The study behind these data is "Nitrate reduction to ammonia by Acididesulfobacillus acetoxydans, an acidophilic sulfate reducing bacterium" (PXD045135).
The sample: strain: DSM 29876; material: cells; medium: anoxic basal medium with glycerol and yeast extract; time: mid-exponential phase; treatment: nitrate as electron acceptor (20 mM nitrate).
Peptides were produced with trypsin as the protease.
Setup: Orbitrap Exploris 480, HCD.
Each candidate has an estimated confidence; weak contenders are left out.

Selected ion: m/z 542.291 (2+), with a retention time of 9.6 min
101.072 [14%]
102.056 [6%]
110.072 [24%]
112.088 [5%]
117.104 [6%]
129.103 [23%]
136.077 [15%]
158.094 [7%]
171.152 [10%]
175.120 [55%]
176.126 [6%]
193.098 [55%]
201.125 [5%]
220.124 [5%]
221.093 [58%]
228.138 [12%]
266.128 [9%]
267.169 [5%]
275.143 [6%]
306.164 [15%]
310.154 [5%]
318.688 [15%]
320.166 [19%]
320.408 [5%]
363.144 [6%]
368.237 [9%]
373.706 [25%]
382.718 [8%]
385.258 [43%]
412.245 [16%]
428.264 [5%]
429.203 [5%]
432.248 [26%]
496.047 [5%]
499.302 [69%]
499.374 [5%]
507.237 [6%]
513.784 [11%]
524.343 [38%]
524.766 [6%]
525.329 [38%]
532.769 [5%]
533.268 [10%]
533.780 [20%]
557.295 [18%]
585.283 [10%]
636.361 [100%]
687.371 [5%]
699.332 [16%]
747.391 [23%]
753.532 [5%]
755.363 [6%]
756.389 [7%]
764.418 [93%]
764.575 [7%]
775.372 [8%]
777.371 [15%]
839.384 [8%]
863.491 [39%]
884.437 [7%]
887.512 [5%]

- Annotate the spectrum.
  175.120 [y1] | 385.258 [y3] | 499.302 [y4] | 636.361 [y5] | 318.688 [y5^2] | 764.418 [y6] | 382.718 [y6^2] | 863.491 [y7] | 432.248 [y7^2] | 513.784 [y8^2] | 221.093 [b2] | 320.166 [b3] | 585.283 [b5] | 699.332 [b6] | 158.094 [y1-NH3] | 368.237 [y3-NH3] | 747.391 [y6-NH3] | 193.098 [a2] | 533.780 [prec-NH3^2] | 228.138 [internal VQ] | 266.128 [internal QH] | 101.072 [imm Q] | 110.072 [imm H] | 112.088 [imm R-NH3] | 136.077 [imm Y]

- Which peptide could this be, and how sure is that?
    GYVQHNPLR	0.99

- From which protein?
  Diaminopimelate epimerase (dapF, A0A8S0XCU0), residues 82 to 90.

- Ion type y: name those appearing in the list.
  y1, y3, y4, y5, y6, y7 and y8.

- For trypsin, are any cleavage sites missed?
  No, none.